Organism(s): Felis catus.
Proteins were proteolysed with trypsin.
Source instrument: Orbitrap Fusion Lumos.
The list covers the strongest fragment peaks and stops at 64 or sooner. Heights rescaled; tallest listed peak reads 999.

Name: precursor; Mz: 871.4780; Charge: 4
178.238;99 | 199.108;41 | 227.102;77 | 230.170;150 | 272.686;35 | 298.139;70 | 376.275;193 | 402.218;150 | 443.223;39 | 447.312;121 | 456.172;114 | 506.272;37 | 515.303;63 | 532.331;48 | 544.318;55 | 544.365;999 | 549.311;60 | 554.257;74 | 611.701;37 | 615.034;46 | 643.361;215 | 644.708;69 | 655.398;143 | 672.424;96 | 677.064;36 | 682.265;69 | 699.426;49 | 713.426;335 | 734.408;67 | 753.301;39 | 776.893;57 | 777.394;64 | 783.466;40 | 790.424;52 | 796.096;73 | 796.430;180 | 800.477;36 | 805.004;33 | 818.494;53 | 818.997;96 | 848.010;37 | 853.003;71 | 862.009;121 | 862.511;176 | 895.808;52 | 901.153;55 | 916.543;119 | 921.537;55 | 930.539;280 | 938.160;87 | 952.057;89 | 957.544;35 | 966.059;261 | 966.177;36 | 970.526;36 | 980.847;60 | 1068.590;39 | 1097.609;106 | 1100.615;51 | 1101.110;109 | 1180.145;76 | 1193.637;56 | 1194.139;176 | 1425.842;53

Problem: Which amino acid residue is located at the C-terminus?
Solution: Lysine, written K.

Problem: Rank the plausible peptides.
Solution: (tmt)-GDIQPSAAVK(tmt)PLSHAPGN(deam)GEPEAQQPAK(tmt) (high)

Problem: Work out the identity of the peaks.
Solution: 376.28 (y1); 447.31 (y2); 544.37 (y3); 272.69 (y3^2); 672.42 (y4); 800.48 (y5); 1097.61 (y8); 549.31 (y8^2); 776.89 (y13^2); 402.22 (b2); 515.30 (b3); 643.36 (b4); 1068.59 (b9); 1425.84 (b10); 713.43 (b10^2); 818.49 (b12^2); 862.01 (b13^2); 930.54 (b14^2); 966.06 (b15^2); 1100.62 (b18^2); 1193.64 (b20^2); 796.10 (b20^3); 655.40 (y4-17); 853.00 (b13-18^2); 921.54 (b14-18^2); 957.54 (b15-17^2); 199.11 (int EP-28); 227.10 (int EP); 298.14 (int PEA); 456.17 (int PGN(deam)GE); 506.27 (int PLSHA); 554.26 (int PEAQQ); 230.17 (whole tag); 777.39 (y13^2 M+1); 796.43 (b20^3 M+1); 819.00 (b12^2 M+1); 862.51 (b13^2 M+1); 1101.11 (b18^2 M+1)

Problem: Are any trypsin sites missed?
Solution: The peptide contains none.

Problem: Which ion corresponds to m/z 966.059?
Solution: The peak at m/z 966.059 is b15^2: the first 15 residues (GDIQPSAAVKPLSHA), charge 2+.

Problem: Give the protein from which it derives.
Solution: Annexin (ANXA13, A0ABI7YC11), residues 21 to 48.